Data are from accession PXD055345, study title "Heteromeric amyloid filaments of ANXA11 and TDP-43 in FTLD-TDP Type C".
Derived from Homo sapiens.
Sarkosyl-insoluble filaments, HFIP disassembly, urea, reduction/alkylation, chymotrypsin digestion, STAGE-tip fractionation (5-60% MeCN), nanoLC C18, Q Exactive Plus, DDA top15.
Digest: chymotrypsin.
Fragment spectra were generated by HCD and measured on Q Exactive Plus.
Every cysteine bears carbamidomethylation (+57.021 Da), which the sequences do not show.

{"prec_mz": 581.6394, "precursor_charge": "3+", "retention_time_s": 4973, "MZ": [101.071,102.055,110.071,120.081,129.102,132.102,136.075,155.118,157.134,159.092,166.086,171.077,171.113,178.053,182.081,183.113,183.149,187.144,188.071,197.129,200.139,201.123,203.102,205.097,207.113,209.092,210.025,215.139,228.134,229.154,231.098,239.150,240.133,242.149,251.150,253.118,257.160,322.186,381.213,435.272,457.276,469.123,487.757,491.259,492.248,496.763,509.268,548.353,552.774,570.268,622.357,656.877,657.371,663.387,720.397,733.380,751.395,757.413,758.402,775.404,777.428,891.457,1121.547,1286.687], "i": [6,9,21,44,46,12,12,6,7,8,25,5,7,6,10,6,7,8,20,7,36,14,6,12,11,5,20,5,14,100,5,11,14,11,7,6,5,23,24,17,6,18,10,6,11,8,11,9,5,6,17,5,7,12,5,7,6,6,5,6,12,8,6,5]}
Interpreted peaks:
Q immonium: 101.071
E immonium: 102.055
H immonium: 110.071
F immonium: 120.081
a2: 157.134
y1: 166.086
y2: 253.118
b3: 322.186
y3: 381.213
b4: 435.272
int. IQKS: 457.276
b10-H2O++: 487.757
y4-H2O: 491.259
y4-NH3: 492.248
b10++: 496.763
y4: 509.268
b5: 548.353
b11-NH3++: 552.774
y5: 622.357
b6: 663.387
b7: 720.397
y6-H2O: 733.380
y6: 751.395
b8: 777.428
b9: 891.457
b11: 1121.547
Likeliest peptide: AIHLLDGGNTEIQKSF (prob. 0.99)
Precursor error: -2.0 ppm | Cleavages seen: 13 of 15 | Protein: Inositol 1,4,5-trisphosphate-gated calcium channel ITPR3 (ITPR3, Q14573) | Position in protein: 1757-1772